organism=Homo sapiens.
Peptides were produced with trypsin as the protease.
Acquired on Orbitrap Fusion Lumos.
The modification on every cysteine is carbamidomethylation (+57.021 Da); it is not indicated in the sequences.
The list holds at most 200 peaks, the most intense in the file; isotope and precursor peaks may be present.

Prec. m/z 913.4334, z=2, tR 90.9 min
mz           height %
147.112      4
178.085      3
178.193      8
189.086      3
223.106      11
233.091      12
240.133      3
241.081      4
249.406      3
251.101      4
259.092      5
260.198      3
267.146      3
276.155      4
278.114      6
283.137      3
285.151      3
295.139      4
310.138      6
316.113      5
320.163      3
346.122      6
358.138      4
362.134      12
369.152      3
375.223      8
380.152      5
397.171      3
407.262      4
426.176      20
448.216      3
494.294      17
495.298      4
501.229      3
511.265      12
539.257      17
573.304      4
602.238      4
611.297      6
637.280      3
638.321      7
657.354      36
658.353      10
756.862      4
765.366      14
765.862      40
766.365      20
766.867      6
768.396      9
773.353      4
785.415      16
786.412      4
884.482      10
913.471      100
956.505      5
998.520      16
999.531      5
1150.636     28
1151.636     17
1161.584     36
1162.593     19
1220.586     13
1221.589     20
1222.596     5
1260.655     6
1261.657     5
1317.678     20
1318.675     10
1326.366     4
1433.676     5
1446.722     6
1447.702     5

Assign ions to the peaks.
147.112 → y1
223.106 → a2
233.091 → b2-H2O
241.081 → int. EE-H2O
251.101 → b2
259.092 → int. EE
260.198 → y2
278.114 → int. YN
316.113 → int. EEG
346.122 → int. SEE
362.134 → b3-H2O
407.262 → y3
494.294 → y4
495.298 → y4 M+1
657.354 → y5
658.353 → y5 M+1
768.396 → y6-NH3
785.415 → y6
786.412 → y6 M+1
884.482 → y7
998.520 → y8
999.531 → y8 M+1
1161.584 → y9
1162.593 → y9 M+1
1260.655 → y10
1261.657 → y10 M+1
1317.678 → y11
1318.675 → y11 M+1
1446.722 → y12

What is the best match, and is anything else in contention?
YSEEGVYNVQYSFIK
P(correct): 0.99
Close rivals: -

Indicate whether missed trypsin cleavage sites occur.
It has none.